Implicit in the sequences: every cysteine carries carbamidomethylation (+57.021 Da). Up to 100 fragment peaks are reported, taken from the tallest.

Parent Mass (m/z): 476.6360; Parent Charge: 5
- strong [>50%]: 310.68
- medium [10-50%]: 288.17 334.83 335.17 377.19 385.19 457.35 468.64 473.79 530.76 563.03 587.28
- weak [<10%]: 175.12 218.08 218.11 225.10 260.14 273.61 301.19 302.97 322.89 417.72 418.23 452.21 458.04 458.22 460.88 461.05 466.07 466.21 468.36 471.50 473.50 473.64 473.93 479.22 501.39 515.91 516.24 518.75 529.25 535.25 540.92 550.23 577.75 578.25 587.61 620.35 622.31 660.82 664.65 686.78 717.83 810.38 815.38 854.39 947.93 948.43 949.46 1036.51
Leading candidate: MKKPSTSGQNFHSDVDYRGPK
Confidence: 0.99
Other candidates: none
Modified residues: none
Precursor mass error: -0.0 ppm
Bond coverage: 12 of 20
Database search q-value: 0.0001
From protein: OTU domain-containing protein 4 (OTUD4, Q01804)
Protein's organism: Homo sapiens
Peaks accounted for:
260.14  b2+
301.19  y3+
310.68  y5++
377.19  internal YRG
417.72  y7++
515.91  b14+++
518.75  y9++
587.28  y10++
620.35  y5+
660.82  y11++
664.65  y18+++
717.83  y12++
810.38  y14++
947.93  y17++
948.43  y17++ iso1
949.46  y8+
1036.51  y9+

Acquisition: The sample is from Homo sapiens. Affinity purification–mass spectrometry to identify interaction partners of the histone acetyltransferase KAT6A. FLAG-HA-tagged wild-type KAT6A, a winged helix WH1 KQ-AA DNA-binding mutant and a FLAG-HA-GFP control were stably expressed in HEK293 cells and immunoprecipitated, in biological triplicates. Sample conditions: strain: HEK293; material: cells; extract: FLAG immunoprecipitation. Proteins were proteolysed with trypsin. The measurements used Q Exactive HF as the mass spectrometer and HCD for fragmentation.